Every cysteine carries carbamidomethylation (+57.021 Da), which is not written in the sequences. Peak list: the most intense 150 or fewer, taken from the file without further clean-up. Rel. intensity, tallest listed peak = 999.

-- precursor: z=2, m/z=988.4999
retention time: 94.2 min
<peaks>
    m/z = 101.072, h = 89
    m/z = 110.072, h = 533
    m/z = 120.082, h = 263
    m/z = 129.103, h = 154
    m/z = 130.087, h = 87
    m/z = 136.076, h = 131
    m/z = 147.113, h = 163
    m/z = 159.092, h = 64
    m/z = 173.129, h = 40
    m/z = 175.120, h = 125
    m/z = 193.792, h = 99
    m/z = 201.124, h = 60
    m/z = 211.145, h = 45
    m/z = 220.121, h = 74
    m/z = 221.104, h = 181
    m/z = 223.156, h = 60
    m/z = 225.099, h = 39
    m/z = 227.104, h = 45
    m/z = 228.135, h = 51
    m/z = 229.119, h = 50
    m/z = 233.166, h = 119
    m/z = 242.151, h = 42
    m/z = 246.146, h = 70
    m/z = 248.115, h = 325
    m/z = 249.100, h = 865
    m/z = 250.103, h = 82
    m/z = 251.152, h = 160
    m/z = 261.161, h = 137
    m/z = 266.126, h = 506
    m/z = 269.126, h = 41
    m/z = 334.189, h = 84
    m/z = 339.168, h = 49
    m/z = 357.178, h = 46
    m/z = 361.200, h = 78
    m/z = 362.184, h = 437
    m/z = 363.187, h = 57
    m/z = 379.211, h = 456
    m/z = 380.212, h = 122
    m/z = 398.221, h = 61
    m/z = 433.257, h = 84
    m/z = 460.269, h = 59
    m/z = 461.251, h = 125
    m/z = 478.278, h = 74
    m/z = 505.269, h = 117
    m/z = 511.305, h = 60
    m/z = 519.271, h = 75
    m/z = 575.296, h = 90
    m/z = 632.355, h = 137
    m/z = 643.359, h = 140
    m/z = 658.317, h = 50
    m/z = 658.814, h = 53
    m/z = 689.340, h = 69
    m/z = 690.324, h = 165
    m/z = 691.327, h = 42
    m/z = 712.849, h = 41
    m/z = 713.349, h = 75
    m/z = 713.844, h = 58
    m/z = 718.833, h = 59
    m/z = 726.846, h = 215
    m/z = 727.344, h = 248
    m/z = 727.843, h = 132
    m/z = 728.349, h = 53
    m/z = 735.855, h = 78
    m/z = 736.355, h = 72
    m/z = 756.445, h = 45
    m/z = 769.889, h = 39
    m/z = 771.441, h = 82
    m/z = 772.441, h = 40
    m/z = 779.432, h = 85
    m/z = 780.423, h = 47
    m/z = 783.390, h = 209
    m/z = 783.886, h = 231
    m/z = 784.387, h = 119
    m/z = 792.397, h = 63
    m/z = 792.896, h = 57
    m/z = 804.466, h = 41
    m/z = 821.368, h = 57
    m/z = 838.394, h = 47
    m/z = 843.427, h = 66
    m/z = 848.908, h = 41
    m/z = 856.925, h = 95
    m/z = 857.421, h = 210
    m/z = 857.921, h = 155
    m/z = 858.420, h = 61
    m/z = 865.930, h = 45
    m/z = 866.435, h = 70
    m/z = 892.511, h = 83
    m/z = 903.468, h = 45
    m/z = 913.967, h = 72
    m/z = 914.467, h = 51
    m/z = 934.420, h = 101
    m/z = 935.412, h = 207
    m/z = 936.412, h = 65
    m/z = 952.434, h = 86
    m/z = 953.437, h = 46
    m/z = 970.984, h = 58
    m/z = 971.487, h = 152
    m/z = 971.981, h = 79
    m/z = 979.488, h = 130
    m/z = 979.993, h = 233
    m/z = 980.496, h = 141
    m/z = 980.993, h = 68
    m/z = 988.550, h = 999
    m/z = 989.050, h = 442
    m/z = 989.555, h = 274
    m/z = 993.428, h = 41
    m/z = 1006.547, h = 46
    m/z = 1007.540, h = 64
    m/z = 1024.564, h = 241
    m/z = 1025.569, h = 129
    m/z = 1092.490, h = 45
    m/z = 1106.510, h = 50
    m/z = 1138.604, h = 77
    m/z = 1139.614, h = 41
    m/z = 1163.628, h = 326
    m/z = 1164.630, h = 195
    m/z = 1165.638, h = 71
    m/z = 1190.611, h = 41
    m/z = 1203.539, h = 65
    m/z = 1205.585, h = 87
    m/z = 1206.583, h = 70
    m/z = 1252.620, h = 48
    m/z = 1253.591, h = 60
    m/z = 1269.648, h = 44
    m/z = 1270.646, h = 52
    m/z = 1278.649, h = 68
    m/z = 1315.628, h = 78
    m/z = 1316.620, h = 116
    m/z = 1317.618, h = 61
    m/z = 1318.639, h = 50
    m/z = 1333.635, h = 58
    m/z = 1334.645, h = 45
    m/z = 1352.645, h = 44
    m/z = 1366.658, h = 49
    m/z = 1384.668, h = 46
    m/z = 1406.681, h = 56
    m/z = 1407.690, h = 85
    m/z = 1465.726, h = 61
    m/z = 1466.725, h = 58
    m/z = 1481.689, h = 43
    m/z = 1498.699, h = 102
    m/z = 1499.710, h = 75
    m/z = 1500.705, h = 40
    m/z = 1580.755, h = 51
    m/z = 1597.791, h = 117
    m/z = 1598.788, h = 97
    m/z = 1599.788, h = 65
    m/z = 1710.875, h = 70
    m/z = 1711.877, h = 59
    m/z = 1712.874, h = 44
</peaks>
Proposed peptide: QHIVNDMNPGNLHLFIN
Match confidence: secure, 99%
Explained intensity: 64%; Source protein: Protein NDRG1 (NDRG1, Q92597); Location: 213-229; Organism: Homo sapiens; Neutral mass: 1974.985 Da
Labelled peaks:
| m/z | ion |
|---|---|
| 101.072 | a_1 |
| 110.072 | immonium H |
| 120.082 | immonium F |
| 223.156 | int. HI-CO |
| 228.135 | y_2-H2O |
| 229.119 | y_2-NH3 |
| 233.166 | int. LF-CO |
| 246.146 | y_2 |
| 248.115 | b_2-H2O |
| 249.100 | b_2-NH3 |
| 250.103 | b_2-NH3 13C |
| 251.152 | int. HI |
| 261.161 | int. LF |
| 266.126 | b_2 |
| 269.126 | int. NPG |
| 361.200 | b_3-H2O |
| 362.184 | b_3-NH3 |
| 363.187 | b_3-NH3 13C |
| 379.211 | b_3 |
| 380.212 | b_3 13C |
| 398.221 | int. HLF |
| 460.269 | b_4-H2O |
| 461.251 | b_4-NH3 |
| 478.278 | b_4 |
| 511.305 | int. LHLF |
| 519.271 | int. PGNLH |
| 575.296 | b_5-NH3 |
| 632.355 | int. PGNLHL |
| 643.359 | y_5 |
| 658.317 | b_12-H2O²⁺ |
| 658.814 | b_12-NH3²⁺ |
| 689.340 | b_6-H2O |
| 690.324 | b_6-NH3 |
| 691.327 | b_6-NH3 13C |
| 726.846 | b_13-H2O²⁺ |
| 727.344 | b_13-NH3²⁺ |
| 727.843 | b_13-NH3²⁺ 13C |
| 728.349 | b_13-NH3²⁺ 13C2 |
| 735.855 | b_13²⁺ |
| 736.355 | b_13²⁺ 13C |
| 756.445 | y_6 |
| 783.390 | b_14-H2O²⁺ |
| 783.886 | b_14-NH3²⁺ |
| 784.387 | b_14-NH3²⁺ 13C |
| 792.397 | b_14²⁺ |
| 792.896 | b_14²⁺ 13C |
| 821.368 | b_7-NH3 |
| 838.394 | b_7 |
| 856.925 | b_15-H2O²⁺ |
| 857.421 | b_15-NH3²⁺ |
| 857.921 | b_15-NH3²⁺ 13C |
| 858.420 | b_15-NH3²⁺ 13C2 |
| 865.930 | b_15²⁺ |
| 866.435 | b_15²⁺ 13C |
| 913.967 | b_16-NH3²⁺ |
| 914.467 | b_16-NH3²⁺ 13C |
| 934.420 | b_8-H2O |
| 935.412 | b_8-NH3 |
| 936.412 | b_8-NH3 13C |
| 952.434 | b_8 |
| 953.437 | b_8 13C |
| 979.488 | parent-H2O²⁺ |
| 979.993 | parent-NH3²⁺ |
| 980.496 | parent-NH3²⁺ 13C |
| 980.993 | parent-NH3²⁺ 13C2 |
| 1007.540 | y_9-NH3 |
| 1024.564 | y_9 |
| 1025.569 | y_9 13C |
| 1106.510 | b_10 |
| 1138.604 | y_10 |
| 1139.614 | y_10 13C |
| 1203.539 | b_11-NH3 |
| 1252.620 | y_11-NH3 |
| 1269.648 | y_11 |
| 1270.646 | y_11 13C |
| 1315.628 | b_12-H2O |
| 1316.620 | b_12-NH3 |
| 1317.618 | b_12-NH3 13C |
| 1333.635 | b_12 |
| 1334.645 | b_12 13C |
| 1366.658 | y_12-H2O |
| 1384.668 | y_12 |
| 1481.689 | y_13-NH3 |
| 1580.755 | y_14-NH3 |
| 1597.791 | y_14 |
| 1598.788 | y_14 13C |
| 1599.788 | y_14 13C2 |
| 1710.875 | y_15 |
| 1711.877 | y_15 13C |
| 1712.874 | y_15 13C2 |

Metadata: The sample was obtained from Homo sapiens. Sample details: material: saliva; clinical group: healthy; fraction: 8. Fragmentation mode: HCD.